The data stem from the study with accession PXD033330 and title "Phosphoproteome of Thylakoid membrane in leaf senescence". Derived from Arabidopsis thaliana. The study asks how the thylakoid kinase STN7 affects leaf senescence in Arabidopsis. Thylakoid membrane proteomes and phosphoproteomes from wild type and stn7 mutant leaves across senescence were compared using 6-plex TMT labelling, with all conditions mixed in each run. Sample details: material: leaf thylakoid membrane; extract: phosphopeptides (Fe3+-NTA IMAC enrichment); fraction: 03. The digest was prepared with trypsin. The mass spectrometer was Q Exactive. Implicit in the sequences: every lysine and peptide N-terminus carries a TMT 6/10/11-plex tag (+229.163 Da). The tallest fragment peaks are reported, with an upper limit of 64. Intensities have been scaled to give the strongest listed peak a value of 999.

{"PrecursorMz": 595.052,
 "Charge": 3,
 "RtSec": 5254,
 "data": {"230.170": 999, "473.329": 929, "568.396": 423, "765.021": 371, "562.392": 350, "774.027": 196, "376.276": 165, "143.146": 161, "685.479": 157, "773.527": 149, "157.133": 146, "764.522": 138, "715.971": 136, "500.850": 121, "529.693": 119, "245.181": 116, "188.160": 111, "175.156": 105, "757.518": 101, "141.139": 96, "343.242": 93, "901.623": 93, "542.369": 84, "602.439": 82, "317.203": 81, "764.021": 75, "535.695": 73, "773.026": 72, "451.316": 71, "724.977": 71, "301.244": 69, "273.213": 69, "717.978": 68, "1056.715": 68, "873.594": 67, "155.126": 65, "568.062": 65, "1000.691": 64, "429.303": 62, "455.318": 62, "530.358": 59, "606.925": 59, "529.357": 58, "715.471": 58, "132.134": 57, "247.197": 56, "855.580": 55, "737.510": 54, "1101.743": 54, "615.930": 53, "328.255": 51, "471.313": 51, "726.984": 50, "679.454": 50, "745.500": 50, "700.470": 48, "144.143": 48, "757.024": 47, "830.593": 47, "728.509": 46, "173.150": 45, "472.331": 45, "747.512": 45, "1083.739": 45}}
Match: TPAAAAAVPAKK
Probability: 85%
Also possible: anything else (prob. 15%)
Monoisotopic mass: 1782.1336 Da; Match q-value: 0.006; Observed mass: 1782.134 Da; Order not shown by the fragments: T1-A7, P9-K11
Identified fragments: 230.170 -> tag ion; 376.276 -> y1; 451.316 -> y4^2; 471.313 -> a3; 500.850 -> y5^2; 901.623 -> y4; 1000.691 -> y5